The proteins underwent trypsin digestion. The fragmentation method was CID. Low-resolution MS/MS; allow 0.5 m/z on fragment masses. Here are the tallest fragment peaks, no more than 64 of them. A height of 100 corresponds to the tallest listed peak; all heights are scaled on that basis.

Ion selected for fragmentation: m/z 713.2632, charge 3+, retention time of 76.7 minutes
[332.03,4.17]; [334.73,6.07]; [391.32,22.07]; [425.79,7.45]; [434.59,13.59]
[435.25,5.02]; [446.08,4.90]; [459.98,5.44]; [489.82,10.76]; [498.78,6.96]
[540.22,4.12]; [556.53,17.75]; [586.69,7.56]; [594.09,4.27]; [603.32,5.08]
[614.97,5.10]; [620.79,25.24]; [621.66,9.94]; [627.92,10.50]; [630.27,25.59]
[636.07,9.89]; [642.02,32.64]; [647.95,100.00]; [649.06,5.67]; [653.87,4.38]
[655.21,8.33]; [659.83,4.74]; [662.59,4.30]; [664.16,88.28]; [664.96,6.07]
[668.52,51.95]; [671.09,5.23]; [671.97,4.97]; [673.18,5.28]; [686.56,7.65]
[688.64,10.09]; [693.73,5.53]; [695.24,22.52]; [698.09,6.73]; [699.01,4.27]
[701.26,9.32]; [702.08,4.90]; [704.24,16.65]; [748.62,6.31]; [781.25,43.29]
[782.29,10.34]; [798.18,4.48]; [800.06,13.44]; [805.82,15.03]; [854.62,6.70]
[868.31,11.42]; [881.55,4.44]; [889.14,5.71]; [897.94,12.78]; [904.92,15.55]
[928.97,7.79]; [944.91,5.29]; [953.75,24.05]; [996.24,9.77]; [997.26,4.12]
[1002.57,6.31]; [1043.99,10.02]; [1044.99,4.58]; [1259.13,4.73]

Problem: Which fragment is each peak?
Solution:
332.03	y3-H3PO4
391.32	b4 2+
434.59	b5 2+
540.22	b2
556.53	b7 2+
620.79	b8 2+
627.92	y5-H3PO4
781.25	b4
782.29	b4 iso1
800.06	y7-H3PO4
805.82	b12-H3PO4 2+
868.31	b5
889.14	b13-H3PO4 2+
897.94	y7
953.75	b14-H3PO4 2+
996.24	b6
997.26	b6 iso1
1043.99	y9-H3PO4
1044.99	y9-H3PO4 iso1
1259.13	y11-H3PO4

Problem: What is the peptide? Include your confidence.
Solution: [TMT6plex]-YFQISQDEDGS[Phospho]ES[Phospho]ED [99%]